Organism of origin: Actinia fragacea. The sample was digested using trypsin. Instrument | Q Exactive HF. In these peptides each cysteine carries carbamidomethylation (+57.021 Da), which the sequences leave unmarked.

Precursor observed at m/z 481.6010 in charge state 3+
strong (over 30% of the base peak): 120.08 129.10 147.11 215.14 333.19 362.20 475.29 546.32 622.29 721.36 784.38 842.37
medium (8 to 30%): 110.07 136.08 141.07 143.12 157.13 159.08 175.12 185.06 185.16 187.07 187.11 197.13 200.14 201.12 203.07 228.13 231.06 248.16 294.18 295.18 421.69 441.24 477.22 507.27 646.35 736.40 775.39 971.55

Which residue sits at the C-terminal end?
The residue is lysine (K).

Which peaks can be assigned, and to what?
m/z 147.11: y1+ +K
m/z 248.16: y2+ +T
m/z 362.20: y3+ +N
m/z 475.29: y4+ +L
m/z 546.32: y5+ +A
m/z 971.55: y10+
m/z 231.06: b2+ +DD
m/z 784.38: b8+
m/z 129.10: y1-H2O+
m/z 203.07: a2+

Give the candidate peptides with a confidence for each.
DDIKPASGLALNTK
P(correct): 99%